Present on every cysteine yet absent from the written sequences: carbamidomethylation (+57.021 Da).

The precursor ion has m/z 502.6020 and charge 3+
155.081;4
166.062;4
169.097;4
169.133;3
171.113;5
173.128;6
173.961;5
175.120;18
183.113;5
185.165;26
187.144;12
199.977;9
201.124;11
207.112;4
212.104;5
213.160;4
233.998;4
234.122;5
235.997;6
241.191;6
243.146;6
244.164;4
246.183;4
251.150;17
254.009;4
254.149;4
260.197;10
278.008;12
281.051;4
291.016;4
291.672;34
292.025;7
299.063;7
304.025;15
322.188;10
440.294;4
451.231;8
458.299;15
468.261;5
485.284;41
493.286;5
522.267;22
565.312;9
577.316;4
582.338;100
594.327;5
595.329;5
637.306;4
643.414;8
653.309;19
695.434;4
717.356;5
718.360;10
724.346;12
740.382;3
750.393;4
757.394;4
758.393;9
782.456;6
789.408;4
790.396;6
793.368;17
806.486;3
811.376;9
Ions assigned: 175.12 -> y1, 485.28 -> y4, 243.15 -> y4^2, 582.34 -> y5, 291.67 -> y5^2, 782.46 -> y7, 251.15 -> b2, 322.19 -> b3, 451.23 -> b4, 522.27 -> b5, 653.31 -> b6, 724.35 -> b7, 811.38 -> b8, 468.26 -> y4-17, 565.31 -> y5-17, 793.37 -> b8-18, 173.13 -> internal SL-28, 183.11 -> internal SL-18, 201.12 -> internal SL, 212.10 -> internal PN
ID: LHAEAMASLPPNVR [firm]
PTMs: none
Molecular formula: C65H108N20O19S
Theoretical neutral mass: 1504.7820 Da
Mass error: +1.4 ppm
Taxon: Bombyx mori
Neutral mass: 1504.784 Da
Order taken from the database: L1-H2, P11-V13

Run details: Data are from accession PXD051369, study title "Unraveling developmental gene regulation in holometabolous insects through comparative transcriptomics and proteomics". The sample analysed here came from Bombyx mori. Experimental condition: material: whole animal; time: egg, freshly laid (white); stage: egg. The enzyme used for digestion was trypsin. Mass spectrometer Orbitrap Exploris 480, fragmentation HCD.